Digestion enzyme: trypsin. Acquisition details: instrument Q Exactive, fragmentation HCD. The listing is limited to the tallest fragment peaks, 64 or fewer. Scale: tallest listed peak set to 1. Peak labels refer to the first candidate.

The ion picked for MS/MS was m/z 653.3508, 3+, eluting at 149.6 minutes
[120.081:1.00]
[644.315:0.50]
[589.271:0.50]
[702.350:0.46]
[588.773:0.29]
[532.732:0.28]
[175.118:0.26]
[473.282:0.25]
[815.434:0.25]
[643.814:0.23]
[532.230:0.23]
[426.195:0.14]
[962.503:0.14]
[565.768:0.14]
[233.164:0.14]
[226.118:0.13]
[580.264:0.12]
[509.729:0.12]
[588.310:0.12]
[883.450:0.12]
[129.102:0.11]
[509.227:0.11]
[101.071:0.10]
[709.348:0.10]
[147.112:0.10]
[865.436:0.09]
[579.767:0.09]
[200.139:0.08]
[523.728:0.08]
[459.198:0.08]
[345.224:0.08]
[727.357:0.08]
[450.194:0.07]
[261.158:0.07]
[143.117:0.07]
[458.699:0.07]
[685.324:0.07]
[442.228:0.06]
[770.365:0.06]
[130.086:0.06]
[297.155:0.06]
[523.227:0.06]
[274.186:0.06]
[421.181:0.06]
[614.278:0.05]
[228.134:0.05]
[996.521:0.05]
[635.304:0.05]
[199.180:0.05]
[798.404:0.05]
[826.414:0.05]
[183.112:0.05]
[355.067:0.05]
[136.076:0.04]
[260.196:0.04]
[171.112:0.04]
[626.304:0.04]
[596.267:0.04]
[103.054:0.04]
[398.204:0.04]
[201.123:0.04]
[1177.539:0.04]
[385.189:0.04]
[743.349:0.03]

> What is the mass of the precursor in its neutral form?
M = (m/z − 1.00728) × 3 = 1957.031 Da.

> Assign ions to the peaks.
y1 +R 175.118
y2 +V 274.186
y3 +A 345.224
y4 +Q 473.282
y5 +D 588.310
y6 +N 702.350
y7 +L 815.434
y8 +F 962.503
b4 398.204
b6 +ES 614.278
b7 +L 727.357
b9 +VG 883.450
b10 +L 996.521
y6-NH3 685.324
y7-NH3 798.404
b5-H2O 509.227
b6-H2O 596.267
b7-H2O 709.348
b9-H2O 865.436
a2 171.112
int(SL-H2O) 183.112
int(LN-CO) 200.139
int(SL) 201.123
int(PQ) 226.118
int(LN) 228.134
int(LF-CO) 233.164
int(LF) 261.158
int(PQA) 297.155
int(PQAE) 426.195
immonium Q 101.071
immonium F 120.081

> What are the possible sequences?
TPQAESLVGLFLNDQAVR
Estimated probability: 0.99

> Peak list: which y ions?
y1, y2, y3, y4, y5, y6, y7 and y8.